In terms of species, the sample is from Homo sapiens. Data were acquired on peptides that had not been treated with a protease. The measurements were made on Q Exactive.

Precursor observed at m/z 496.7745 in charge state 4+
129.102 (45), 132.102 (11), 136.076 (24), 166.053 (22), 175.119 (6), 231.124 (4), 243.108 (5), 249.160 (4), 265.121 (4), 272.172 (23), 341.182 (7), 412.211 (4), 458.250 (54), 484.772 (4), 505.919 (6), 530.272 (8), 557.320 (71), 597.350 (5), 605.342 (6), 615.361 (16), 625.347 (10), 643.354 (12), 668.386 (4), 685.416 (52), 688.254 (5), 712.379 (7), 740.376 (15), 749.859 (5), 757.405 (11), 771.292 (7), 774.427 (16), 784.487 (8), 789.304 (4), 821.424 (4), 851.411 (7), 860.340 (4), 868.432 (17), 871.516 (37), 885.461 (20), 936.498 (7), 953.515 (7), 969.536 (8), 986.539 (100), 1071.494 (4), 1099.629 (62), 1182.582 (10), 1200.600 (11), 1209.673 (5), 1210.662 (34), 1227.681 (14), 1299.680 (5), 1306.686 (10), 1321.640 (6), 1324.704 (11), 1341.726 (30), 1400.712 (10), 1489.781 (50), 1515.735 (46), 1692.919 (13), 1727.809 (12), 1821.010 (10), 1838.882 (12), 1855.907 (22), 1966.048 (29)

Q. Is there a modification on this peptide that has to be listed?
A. None.

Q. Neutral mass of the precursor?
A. Subtract 1.00728 from the m/z and multiply the result by 4: 1983.069 Da.

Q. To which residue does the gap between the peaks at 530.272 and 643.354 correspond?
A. They sit 113.082 apart, and that matches leucine or isoleucine (L/I) (residue mass 113.084).

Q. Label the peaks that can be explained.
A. 175.119 -> y1+ +R | 272.172 -> y2+ +P | 458.250 -> y3+ +W | 557.320 -> y4+ +V | 685.416 -> y5+ +K | 784.487 -> y6+ +V | 871.516 -> y7+ +S | 986.539 -> y8+ +D | 1099.629 -> y9+ +I | 1227.681 -> y10+ +Q | 1341.726 -> y11+ +N | 1692.919 -> y14+ +HTL | 1821.010 -> y15+ +K | 530.272 -> b4+ | 643.354 -> b5+ +L | 757.405 -> b6+ +N | 885.461 -> b7+ +Q | 1200.600 -> b10+ +IDS | 1299.680 -> b11+ +V | 668.386 -> y5-NH3+ | 484.772 -> y8-H2O++ | 1209.673 -> y10-H2O+ | 1210.662 -> y10-NH3+ | 605.342 -> y10-H2O++ | 1324.704 -> y11-NH3+ | 625.347 -> b5-H2O+ | 740.376 -> b6-NH3+ | 868.432 -> b7-NH3+ | 1182.582 -> b10-H2O+ | 615.361 -> a5+ | 243.108 -> internal NQ | 136.076 -> imm(Y)

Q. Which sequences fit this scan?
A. YKHTLNQIDSVKVWPR
ID confidence: 99%

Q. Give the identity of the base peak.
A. m/z 986.539 = y8+; the last 8 residues (DSVKVWPR), charge 1+.

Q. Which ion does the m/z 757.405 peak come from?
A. The ion at m/z 757.405 is b6+, corresponding to the first 6 residues (YKHTLN), charge 1+.

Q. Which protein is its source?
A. Alpha-2-HS-glycoprotein (AHSG, P12763, Bos taurus), residues 56 to 71.

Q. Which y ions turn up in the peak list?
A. y1, y2, y3, y4, y5, y6, y7, y8, y9, y10, y11, y14 and y15.